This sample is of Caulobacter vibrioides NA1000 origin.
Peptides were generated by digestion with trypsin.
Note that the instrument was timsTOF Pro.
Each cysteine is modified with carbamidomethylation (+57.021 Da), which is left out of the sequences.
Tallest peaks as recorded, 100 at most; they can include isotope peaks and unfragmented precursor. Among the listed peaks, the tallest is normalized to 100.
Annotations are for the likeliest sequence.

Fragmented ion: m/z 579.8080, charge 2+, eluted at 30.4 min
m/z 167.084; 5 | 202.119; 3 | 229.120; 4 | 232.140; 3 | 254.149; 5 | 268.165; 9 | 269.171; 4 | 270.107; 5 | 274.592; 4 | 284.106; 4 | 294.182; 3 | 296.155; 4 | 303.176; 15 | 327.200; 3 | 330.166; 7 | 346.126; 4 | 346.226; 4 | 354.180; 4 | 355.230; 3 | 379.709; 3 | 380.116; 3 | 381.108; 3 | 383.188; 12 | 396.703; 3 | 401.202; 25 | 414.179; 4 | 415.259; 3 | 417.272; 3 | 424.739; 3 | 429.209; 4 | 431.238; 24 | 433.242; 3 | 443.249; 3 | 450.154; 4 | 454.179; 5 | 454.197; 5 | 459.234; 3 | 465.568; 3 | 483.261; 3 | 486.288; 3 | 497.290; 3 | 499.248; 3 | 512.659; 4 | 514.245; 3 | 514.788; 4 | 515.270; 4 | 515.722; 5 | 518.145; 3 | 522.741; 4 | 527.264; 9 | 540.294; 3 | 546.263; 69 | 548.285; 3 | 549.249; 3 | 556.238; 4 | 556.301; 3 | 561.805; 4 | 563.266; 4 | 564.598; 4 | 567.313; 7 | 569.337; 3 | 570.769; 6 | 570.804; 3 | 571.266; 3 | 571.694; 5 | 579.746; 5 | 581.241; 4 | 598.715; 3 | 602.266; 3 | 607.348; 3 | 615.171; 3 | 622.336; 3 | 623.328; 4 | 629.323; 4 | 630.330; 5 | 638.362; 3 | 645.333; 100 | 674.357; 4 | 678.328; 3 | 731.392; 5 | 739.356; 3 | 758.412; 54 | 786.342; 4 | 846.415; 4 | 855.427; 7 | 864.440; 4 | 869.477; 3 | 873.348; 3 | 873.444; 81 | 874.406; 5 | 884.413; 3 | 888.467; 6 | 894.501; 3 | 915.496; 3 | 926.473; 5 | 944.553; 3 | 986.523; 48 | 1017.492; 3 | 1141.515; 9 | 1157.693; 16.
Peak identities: 645.33: y6, 873.44: y8, 546.26: y5, 758.41: y7, 986.52: y9, 401.20: b4, 431.24: y4, 303.18: y3, 383.19: b4-H2O, 268.17: b3-H2O, 855.43: y8-H2O, 330.17: int(TID), 229.12: int(ID), 269.17: b3-H2O 13C, 379.71: y7++, 570.80: parent-H2O++, 443.25: int(TIDL), 232.14: y2
Peptide candidates:
  ATIDLVDQAGR (confident, 99%)
Modified residues: none
Monoisotopic mass: 1157.6041 Da
Precursor error: -2.2 ppm
Backbone bonds with an ion: 8 of 10
Protein match: DUF2336 domain-containing protein (CCNA_02408, A0A0H3CC06)
Protein's organism: Caulobacter vibrioides
Residues whose order the peaks leave open: A1-T2, G10-R11